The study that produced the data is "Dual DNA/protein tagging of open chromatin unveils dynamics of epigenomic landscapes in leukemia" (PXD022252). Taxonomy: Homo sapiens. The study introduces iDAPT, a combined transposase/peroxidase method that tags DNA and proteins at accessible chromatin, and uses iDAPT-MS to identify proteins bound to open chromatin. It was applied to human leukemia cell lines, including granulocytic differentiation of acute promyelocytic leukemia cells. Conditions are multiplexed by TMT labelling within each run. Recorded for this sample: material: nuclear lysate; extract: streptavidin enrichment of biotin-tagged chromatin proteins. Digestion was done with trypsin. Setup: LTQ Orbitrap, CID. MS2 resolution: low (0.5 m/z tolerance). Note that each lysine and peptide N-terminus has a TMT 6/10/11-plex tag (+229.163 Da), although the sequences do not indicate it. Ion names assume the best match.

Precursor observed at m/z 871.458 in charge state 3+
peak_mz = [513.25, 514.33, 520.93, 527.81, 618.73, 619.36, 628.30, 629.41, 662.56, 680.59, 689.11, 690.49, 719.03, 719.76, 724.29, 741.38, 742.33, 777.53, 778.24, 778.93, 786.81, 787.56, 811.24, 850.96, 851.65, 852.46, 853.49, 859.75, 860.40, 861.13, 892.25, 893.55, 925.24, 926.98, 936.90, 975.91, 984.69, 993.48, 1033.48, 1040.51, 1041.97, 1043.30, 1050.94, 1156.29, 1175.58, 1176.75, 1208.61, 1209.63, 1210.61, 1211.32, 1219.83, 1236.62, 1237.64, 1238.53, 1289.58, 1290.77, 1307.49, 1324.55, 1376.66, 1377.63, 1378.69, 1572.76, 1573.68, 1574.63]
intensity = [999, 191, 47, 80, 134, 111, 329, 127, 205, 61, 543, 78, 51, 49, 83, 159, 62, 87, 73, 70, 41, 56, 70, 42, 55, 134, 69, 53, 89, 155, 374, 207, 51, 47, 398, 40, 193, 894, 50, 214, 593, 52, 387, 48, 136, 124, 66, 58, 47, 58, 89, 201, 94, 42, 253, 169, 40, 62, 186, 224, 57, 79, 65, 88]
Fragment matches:
y4: 513.25
y5: 628.30
y6: 741.38
y9: 1040.51
y9^2+: 520.93
y11: 1236.62
y11^2+: 618.73
y12^2+: 662.56
y15^2+: 861.13
b4: 690.49
b5: 777.53
b8: 1175.58
b9: 1289.58
b10: 1376.66
b10^2+: 689.11
b12: 1572.76
b12^2+: 786.81
b15^2+: 936.90
b16^2+: 993.48
b17^2+: 1050.94
b20^2+: 1219.83
y6-NH3: 724.29
b17-H2O^2+: 1041.97
y4 M+1: 514.33
y5 M+1: 629.41
y6 M+1: 742.33
b8 M+1: 1176.75
y11 M+1: 1237.64
b9 M+1: 1290.77
b12 M+1: 1573.68
Likeliest peptide: LLAYSDPWNSPVGNQLDPIQR - 99%
Molecular formula: C115[13C]4H183N30[15N]O35 | Calculated monoisotopic mass: 2611.3597 Da | Bond coverage: 11 of 20 | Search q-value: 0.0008 | From protein: Ran-binding protein 9 (RANBP9, Q96S59) | Organism: Homo sapiens | Precursor neutral mass: 2611.352 Da | Cleavage: one end was not made by the enzyme | Residues whose order the peaks leave open: L1-Y4, P7-W8, P11-V12, G13-Q15, P18-Q20